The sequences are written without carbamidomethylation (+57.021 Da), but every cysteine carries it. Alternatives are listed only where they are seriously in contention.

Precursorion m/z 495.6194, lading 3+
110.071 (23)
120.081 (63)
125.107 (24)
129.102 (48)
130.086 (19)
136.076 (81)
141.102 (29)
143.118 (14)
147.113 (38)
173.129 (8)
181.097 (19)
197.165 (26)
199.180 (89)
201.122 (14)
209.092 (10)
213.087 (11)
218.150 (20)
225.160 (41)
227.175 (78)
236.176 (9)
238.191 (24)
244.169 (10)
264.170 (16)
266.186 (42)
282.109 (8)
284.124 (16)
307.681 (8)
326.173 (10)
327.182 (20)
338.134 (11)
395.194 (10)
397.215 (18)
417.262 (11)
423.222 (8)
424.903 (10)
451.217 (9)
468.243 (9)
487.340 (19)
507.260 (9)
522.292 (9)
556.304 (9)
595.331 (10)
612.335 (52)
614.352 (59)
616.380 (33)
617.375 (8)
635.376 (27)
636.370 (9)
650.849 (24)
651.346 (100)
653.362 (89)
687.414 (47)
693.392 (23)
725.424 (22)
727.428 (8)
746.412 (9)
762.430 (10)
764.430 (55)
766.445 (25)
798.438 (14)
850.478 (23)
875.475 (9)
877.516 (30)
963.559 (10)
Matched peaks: imm(Y) (136.08), y1-H2O (129.10), y6 (687.41), y1 (147.11), y5 (616.38), b6 (635.38), y7 (850.48), y12 2+ (693.39), y2 (218.15), y1-NH3 (130.09), y2-NH3 (201.12), b7 (798.44), y10 2+ (595.33), y11 3+ (424.90), y4 2+ (244.17), y8 (963.56), b5 (522.29), internal LT(-18.01)PE (423.22)
Call: VLT(-18.01)PELYAELRAK
Certainty: 85%
Elemental formula: C69H113N17O19 | Monoisotopic mass: 1483.8399 Da | Precursor error: -2.3 ppm | Matched intensity: 27% | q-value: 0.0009 | Stretches of unproven order: P4-E5, L10-R11

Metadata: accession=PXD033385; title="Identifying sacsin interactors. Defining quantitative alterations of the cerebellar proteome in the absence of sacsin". Species listed for the study: Homo sapiens and Mus musculus. The sample: strain: C57BL/6; material: cerebellum; genotype: Sacs knockout; extract: whole tissue lysate (8 M urea); method: Orbitrap Exploris 480. The digesting enzyme was trypsin. The method of fragmentation was HCD.